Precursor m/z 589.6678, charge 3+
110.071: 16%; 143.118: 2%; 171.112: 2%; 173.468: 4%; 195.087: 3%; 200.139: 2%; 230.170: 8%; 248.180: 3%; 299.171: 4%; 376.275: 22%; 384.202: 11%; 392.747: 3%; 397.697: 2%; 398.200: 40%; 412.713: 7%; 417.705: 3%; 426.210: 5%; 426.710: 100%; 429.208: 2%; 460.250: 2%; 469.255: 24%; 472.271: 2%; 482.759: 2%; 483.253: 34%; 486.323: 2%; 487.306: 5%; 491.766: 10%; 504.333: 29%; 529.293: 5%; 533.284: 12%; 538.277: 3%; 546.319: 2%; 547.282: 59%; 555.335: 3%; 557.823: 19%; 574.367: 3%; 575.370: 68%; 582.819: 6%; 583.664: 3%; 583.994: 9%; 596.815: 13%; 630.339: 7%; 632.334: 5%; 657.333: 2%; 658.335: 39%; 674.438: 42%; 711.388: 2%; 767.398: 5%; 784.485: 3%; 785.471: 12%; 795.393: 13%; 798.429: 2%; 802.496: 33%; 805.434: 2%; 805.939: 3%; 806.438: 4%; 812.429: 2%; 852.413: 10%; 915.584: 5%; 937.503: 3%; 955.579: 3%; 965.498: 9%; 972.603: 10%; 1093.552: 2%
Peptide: [+229.1629]-NQGEHGIQVAQK[+229.1629]
Chance of being right: 99%
Calculated mass: 1765.9841 Da
Error: -1.4 ppm
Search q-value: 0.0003
Protein match: 25S rRNA (adenine-N(1))-methyltransferase (RPR8, G0S8E7)
Species: Chaetomium thermophilum
Precursor neutral mass: 1765.982 Da
Stretches of unproven order: N1-Q2
Labelled peaks:
- 110.071: imm H
- 143.118: GI-CO internal
- 171.112: GI internal
- 195.087: HG internal
- 230.170: cleaved tag
- 299.171: GIQ internal
- 376.275: y1
- 398.200: b5 2+
- 417.705: b6-H2O 2+
- 426.710: b6 2+
- 472.271: b2
- 483.253: b7 2+
- 486.323: y2-H2O
- 487.306: y2-NH3
- 504.333: y2
- 529.293: b3
- 538.277: b8-H2O 2+
- 547.282: b8 2+
- 555.335: y8 2+
- 575.370: y3
- 583.664: precursor-H2O 3+
- 583.994: precursor-NH3 3+
- 596.815: b9 2+
- 630.339: a4
- 632.334: b10 2+
- 658.335: b4
- 674.438: y4
- 767.398: a5
- 785.471: y5-NH3
- 795.393: b5
- 802.496: y5
- 852.413: b6
- 915.584: y6
- 937.503: a7
- 955.579: y7-NH3
- 965.498: b7
- 972.603: y7
- 1093.552: b8

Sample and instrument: Sample: Thermochaetoides thermophila. Experimental condition: strain: CGMCC 3.17990; material: mycelium; medium: CCM medium; time: 3 days growth; temperature: 30, 50 and 55 °C mixed in one TMT set; fraction: 18. Peptides were produced with trypsin as the protease. Instrument and fragmentation method: Q Exactive Plus, HCD.